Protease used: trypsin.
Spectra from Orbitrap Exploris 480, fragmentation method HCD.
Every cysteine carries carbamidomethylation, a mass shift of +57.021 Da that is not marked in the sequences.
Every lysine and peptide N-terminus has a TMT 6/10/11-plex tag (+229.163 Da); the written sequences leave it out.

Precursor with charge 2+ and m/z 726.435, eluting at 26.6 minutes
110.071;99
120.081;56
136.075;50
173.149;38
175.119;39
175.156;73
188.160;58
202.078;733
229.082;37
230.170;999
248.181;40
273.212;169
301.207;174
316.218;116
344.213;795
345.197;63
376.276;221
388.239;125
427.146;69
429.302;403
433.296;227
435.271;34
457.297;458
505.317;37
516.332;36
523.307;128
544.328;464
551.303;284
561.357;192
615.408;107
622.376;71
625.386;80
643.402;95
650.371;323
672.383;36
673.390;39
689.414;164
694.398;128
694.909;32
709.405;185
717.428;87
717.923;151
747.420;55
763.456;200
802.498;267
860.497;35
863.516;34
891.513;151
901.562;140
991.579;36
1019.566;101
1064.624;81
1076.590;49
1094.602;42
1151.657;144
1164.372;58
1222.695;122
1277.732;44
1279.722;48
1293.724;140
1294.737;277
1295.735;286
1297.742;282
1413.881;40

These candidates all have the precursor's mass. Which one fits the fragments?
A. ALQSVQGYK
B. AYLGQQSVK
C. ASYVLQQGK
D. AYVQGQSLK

Select C (ASYVLQQGK). The number of matched b and y ions is 4 for A, 4 for B, 16 for C and 4 for D.

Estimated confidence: confident
Peak labels:
- y1 +K, 376.276
- y2 +G, 433.296
- y3 +Q, 561.357
- y4 +Q, 689.414
- y5 +L, 802.498
- y6 +V, 901.562
- y7 +Y, 1064.624
- y8 +S, 1151.657
- b1 +A, 301.207
- b2 +S, 388.239
- b3 +Y, 551.303
- b4 +V, 650.371
- b5 +L, 763.456
- b6 +Q, 891.513
- b7 +Q, 1019.566
- b8 +G, 1076.590
- y3-NH3, 544.328
- y4-NH3, 672.383
- a1, 273.212
- a3, 523.307
- a4, 622.376
- a6, 863.516
- a7, 991.579
- parent-H2O^2, 717.428
- parent-NH3^2, 717.923
- imm Y, 136.075
- cleaved tag, 230.170